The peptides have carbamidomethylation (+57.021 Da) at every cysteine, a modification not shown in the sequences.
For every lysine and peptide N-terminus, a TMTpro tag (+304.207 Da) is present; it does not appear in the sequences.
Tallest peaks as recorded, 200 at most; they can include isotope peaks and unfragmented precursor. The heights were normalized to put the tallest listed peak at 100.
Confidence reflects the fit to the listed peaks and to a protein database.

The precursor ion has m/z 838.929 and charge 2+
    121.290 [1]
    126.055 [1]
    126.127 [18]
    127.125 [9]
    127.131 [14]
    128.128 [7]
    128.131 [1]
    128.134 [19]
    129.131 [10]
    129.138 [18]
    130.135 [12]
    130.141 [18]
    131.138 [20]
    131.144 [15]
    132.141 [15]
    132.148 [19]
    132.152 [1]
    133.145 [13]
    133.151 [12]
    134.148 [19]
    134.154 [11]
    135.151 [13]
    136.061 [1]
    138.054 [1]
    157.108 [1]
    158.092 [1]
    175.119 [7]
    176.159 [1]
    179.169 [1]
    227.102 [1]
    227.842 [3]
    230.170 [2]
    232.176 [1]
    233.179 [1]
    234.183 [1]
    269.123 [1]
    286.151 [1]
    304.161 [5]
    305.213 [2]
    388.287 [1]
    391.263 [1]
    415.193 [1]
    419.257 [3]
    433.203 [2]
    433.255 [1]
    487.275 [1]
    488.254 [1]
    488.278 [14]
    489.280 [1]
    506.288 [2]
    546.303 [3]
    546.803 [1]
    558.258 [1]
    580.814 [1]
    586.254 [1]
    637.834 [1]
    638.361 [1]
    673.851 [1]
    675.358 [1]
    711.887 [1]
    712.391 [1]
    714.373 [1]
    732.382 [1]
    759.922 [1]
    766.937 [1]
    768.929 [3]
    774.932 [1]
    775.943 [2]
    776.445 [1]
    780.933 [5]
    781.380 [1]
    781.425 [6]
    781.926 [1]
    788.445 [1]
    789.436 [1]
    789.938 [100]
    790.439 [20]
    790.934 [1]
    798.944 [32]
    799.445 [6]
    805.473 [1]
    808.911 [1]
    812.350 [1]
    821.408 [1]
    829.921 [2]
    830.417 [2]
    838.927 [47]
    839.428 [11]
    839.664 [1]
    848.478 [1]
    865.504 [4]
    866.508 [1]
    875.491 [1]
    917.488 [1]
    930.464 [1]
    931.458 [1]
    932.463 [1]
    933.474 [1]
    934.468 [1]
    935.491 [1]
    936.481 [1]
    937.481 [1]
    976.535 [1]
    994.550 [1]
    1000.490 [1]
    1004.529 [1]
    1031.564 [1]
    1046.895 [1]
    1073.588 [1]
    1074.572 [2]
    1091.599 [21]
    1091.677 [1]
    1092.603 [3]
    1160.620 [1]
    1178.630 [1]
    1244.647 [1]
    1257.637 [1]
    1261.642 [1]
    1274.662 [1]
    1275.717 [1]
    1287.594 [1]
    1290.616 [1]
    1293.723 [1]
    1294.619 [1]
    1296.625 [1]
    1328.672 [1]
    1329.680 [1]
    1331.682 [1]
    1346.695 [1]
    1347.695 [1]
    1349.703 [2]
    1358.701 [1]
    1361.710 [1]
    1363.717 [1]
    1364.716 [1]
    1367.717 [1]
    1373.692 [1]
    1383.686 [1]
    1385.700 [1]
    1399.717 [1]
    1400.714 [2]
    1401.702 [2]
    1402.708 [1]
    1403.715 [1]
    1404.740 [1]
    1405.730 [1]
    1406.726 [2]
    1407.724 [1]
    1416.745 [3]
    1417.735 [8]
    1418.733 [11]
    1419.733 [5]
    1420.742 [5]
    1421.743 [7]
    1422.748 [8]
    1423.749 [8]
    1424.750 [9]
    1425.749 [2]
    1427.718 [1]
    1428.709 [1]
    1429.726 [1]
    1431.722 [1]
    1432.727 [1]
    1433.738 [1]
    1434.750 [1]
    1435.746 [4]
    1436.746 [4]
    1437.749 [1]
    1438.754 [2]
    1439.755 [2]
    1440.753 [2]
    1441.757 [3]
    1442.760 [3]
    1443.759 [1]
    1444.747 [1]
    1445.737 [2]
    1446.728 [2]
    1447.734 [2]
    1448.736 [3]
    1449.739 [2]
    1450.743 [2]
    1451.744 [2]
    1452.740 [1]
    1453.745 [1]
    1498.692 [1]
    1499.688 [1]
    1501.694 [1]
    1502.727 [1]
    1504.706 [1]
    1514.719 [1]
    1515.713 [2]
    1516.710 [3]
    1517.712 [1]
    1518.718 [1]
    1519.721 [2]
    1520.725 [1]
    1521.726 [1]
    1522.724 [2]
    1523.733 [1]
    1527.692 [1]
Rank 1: NS[+79.9663]PEKEER
Est. probability: 99%
Chemical formula: C55[13C]14H116N15[15N]4O26P
Matched intensity: 69%
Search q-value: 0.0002
Protein's organism: Homo sapiens
Observed mass: 1675.843 Da
Residues whose order the peaks leave open: none
Peak labels:
789.94,p-H3PO4++
838.93,p++
1091.60,y6
790.44,p-H3PO4++ isotope
131.14,tag reporter
128.13,tag reporter
132.15,tag reporter
134.15,tag reporter
130.14,tag reporter
129.14,tag reporter
126.13,tag reporter
131.14,tag reporter
132.14,tag reporter
127.13,tag reporter
488.28,b2-H3PO4
133.15,tag reporter
135.15,tag reporter
130.14,tag reporter
133.15,tag reporter
839.43,p++ isotope
134.15,tag reporter
129.13,tag reporter
127.13,tag reporter
128.13,tag reporter
175.12,y1
304.16,y2
865.50,y4
419.26,b1
546.30,y6++
1092.60,y6 isotope
830.42,p-H2O++ isotope
305.21,cleaved tag
829.92,p-H2O++
433.20,y3
1074.57,y6-NH3
1160.62,y7-H3PO4
917.49,int PEKEE
714.37,b4-H3PO4
848.48,y4-NH3
1275.72,b6-H3PO4
1502.73,b7
812.35,b4
489.28,b2-H3PO4 isotope
788.45,int PEKE
976.54,y5-H2O
1373.69,b6
286.15,y2-H2O
790.93,p-H3PO4++ 2nd isotope
994.55,y5
128.13,tag reporter
157.11,y1-H2O
1244.65,b5
638.36,b6-H3PO4++
580.81,y7-H3PO4++
1073.59,y6-H2O
586.25,b2
132.15,tag reporter
158.09,y1-NH3
415.19,y3-H2O
391.26,a1
866.51,y4 isotope
433.26,y4++
546.80,y6++ isotope
558.26,a2
227.10,int PE

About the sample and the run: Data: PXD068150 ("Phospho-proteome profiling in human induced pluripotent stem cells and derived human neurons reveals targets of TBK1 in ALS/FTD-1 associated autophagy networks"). Species of origin: Homo sapiens. Experimental condition: method: TMTpro 18-plex, Orbitrap HCD MS2. Digested with trypsin. The data were collected using HCD fragmentation.